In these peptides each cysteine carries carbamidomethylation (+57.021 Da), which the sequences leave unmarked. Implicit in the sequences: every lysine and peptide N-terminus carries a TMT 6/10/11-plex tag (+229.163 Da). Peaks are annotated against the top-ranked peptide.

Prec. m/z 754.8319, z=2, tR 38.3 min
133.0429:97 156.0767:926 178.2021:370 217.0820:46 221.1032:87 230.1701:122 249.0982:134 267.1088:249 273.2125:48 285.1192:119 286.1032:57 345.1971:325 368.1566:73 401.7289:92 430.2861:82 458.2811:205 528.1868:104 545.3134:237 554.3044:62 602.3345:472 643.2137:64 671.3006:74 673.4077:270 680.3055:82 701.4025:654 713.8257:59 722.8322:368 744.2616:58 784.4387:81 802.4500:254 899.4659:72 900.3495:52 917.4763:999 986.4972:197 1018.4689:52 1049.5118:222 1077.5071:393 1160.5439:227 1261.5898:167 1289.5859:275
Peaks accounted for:
156.0767	y(1) +H
285.1192	y(2) +E
345.1971	b(1) +D
458.2811	b(2) +L
545.3134	b(3) +S
602.3345	b(4) +G
701.4025	b(5) +V
802.4500	b(6) +T
917.4763	b(7) +D
1077.5071	b(8) +C
267.1088	y(2)-18
368.1566	y(3)-64
528.1868	y(4)-64
643.2137	y(5)-64
744.2616	y(6)-64
900.3495	y(8)-64
784.4387	b(6)-18
899.4659	b(7)-18
1160.5439	b(9)-64
1289.5859	b(10)-64
430.2861	a(2)
673.4077	a(5)
1049.5118	a(8)
722.8322	prec-64^2
217.0820	int. TD
133.0429	immonium C(cam)
230.1701	whole tag
ID: DLSGVTDCM(ox)EH, secure
Chemical formula: C57[13C]4H98N15[15N]O24S2
Mass error: +0.4 ppm
Backbone bonds with an ion: 10 of 10
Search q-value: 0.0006
Precursor neutral mass: 1507.649 Da
Termini: one end was not made by the enzyme
Stretches of unproven order: none

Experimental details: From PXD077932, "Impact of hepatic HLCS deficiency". Taxonomy: Mus musculus. Sample details: run type: fraction series; material: liver; genotype: Hlcs floxed; time: 24 h fasted; tmt mix: eGFP-injected control and iCre-injected Hlcs liver knockout; fraction: 10. Protein cleavage by trypsin. Acquisition details: instrument Orbitrap Fusion Lumos, fragmentation HCD.